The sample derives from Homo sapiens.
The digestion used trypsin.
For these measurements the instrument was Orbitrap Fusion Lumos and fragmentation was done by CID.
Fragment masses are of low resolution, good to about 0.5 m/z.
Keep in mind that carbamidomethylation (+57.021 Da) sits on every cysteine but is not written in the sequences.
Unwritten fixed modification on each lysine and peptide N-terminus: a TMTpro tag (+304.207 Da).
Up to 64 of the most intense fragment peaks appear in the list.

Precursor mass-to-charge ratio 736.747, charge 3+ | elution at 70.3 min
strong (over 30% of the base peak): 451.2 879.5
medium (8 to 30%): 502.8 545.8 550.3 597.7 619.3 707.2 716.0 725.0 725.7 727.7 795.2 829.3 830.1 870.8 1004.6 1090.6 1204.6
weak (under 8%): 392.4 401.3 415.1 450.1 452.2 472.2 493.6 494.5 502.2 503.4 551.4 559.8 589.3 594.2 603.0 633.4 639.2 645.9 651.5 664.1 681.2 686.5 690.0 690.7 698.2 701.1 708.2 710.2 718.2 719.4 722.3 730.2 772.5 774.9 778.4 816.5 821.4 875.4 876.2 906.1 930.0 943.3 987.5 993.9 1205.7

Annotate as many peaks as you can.
451.2 [y1] | 452.2 [y1 13C] | 502.8 [y6^2+] | 545.8 [b7^2+] | 550.3 [y2] | 551.4 [y2 13C] | 559.8 [y7^2+] | 619.3 [b3] | 633.4 [y8^2+] | 716.0 [b10^2+] | 778.4 [y4] | 795.2 [y11^2+] | 879.5 [b13^2+] | 987.5 [y6-17] | 1004.6 [y6] | 1090.6 [b7] | 1204.6 [b8] | 1205.7 [b8 13C]

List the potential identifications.
SLNPINFNPENNVK [99%]

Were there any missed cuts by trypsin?
No missed cleavages.

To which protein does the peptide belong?
Xin actin-binding repeat-containing protein 2 (XIRP2, A4UGR9), residues 2095 to 2108.

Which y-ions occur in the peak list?
y1, y2, y4, y6, y7, y8 and y11.